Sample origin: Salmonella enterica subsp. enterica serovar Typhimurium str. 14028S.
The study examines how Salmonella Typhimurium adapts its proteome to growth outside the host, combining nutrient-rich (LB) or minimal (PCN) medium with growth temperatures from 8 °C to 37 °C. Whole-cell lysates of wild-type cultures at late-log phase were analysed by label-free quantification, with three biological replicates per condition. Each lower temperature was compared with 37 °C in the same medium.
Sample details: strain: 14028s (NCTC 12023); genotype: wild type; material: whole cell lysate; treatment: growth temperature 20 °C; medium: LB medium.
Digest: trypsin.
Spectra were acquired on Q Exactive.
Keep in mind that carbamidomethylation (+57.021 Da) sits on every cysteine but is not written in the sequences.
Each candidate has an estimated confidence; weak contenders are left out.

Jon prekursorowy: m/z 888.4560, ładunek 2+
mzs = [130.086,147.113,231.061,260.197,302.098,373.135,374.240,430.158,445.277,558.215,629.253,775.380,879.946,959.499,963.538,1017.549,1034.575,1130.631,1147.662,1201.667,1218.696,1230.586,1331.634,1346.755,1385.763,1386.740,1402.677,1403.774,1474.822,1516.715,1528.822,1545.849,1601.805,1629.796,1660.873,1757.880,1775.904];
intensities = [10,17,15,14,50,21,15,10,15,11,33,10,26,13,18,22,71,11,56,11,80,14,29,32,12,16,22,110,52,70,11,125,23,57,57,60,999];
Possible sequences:
1. DDAAGQAIANRFTANIK (0.99)
Calculated monoisotopic mass: 1774.8962 Da; Error: +0.7 ppm; Bonds covered: 14 of 16; Precursor neutral mass: 1774.897 Da
Peak labels:
147.11 → y1
260.20 → y2
374.24 → y3
445.28 → y4
963.54 → y8
1034.58 → y9
1147.66 → y10
1218.70 → y11
1346.76 → y12
1403.77 → y13
1474.82 → y14
1545.85 → y15
1660.87 → y16
231.06 → b2
302.10 → b3
373.14 → b4
430.16 → b5
558.22 → b6
629.25 → b7
1230.59 → b12
1331.63 → b13
1402.68 → b14
1516.72 → b15
1629.80 → b16
130.09 → y1-NH3
1017.55 → y9-NH3
1130.63 → y10-NH3
1201.67 → y11-NH3
1385.76 → y13-H2O
1386.74 → y13-NH3
1528.82 → y15-NH3
1601.81 → a16
879.95 → precursor-NH3++
1775.90 → precursor